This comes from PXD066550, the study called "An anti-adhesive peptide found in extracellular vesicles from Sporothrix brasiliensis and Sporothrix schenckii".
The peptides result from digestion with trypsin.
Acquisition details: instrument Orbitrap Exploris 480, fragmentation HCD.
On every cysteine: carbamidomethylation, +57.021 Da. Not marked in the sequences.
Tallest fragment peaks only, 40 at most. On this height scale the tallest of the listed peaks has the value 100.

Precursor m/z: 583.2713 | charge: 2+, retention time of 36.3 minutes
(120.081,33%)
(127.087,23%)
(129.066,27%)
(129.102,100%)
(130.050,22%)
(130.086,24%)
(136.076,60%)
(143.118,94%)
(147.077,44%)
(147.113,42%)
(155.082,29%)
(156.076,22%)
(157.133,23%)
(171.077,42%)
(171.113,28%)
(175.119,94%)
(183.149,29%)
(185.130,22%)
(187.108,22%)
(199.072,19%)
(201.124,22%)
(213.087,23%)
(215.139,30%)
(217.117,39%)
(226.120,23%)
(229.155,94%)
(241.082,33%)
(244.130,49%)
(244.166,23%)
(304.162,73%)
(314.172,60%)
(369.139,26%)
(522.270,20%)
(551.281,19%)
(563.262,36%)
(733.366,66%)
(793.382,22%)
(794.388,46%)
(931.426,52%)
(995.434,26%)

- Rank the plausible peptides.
  AVDM(+15.99)GLMQER
Confidence: high
Could also be: none in contention

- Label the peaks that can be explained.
  175.119 -> y1, 304.162 -> y2, 563.262 -> y4, 733.366 -> y6, 995.434 -> y8, 171.113 -> b2, 931.426 -> y8-CH4SO, 143.118 -> a2

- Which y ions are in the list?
  y1, y2, y4, y6 and y8.

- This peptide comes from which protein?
  ATP synthase subunit beta (ATP2, A0ABP0BD72, Sporothrix eucalyptigena), residues 323 to 332 (other genes whose proteins hold it: 1).